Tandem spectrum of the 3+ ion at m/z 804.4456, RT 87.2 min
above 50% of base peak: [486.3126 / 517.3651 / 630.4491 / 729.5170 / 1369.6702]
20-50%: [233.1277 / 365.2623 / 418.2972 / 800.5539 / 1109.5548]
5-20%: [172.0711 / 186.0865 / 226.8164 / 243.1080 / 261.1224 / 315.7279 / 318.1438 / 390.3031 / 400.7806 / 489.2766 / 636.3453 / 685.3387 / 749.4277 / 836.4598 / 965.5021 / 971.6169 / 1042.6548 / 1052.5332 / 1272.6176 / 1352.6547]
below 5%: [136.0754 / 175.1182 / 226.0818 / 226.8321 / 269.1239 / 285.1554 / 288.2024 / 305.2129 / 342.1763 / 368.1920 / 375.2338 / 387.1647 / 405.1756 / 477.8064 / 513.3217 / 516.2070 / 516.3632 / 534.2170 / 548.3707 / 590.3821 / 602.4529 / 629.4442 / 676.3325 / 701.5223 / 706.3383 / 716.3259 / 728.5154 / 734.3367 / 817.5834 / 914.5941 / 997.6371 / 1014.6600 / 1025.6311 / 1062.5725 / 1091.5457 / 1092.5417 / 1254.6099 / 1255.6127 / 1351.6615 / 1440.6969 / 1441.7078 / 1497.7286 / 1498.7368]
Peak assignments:
Imm-Y	136.08
int NG	172.07
y1	175.12
int AN	186.09
int PY-CO	233.13
int ANG	243.11
int PY	261.12
int VAN	285.16
y2	288.20
cleaved tag	305.21
int PYG	318.14
int VANG	342.18
y3	375.23
a1	390.30
int PYGS	405.18
b1	418.30
y4	489.28
b2	517.37
int PYGSE	534.22
a3	602.45
b3	630.45
y5	636.35
y12-H2O^2	676.33
y12^2	685.34
a4	701.52
b4	729.52
y6	749.43
b5	800.55
y7	836.46
b6	914.59
y8	965.50
b7	971.62
a8	1014.66
b8-NH3	1025.63
b8	1042.65
y9	1052.53
y10-H2O	1091.55
y10	1109.55
y11-H2O	1254.61
y11	1272.62
y12-H2O	1351.66
y12-NH3	1352.65
y12	1369.67
y13	1440.70
y13+i	1441.71
y14	1497.73
y14+i	1498.74
Putative IDs:
  [TMTpro]-IVIVANGAPYGSESLFNSLR 99%
Modified residues: a TMTpro tag on the N-terminus
Formula: C103[13C]7H176N26[15N]2O32
Monoisotopic mass: 2410.3181 Da
Precursor error: -1.3 ppm
Matched intensity: 81%
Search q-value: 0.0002
Order taken from the database: none

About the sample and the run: Protease: trypsin. Acquisition was done on Orbitrap Fusion Lumos.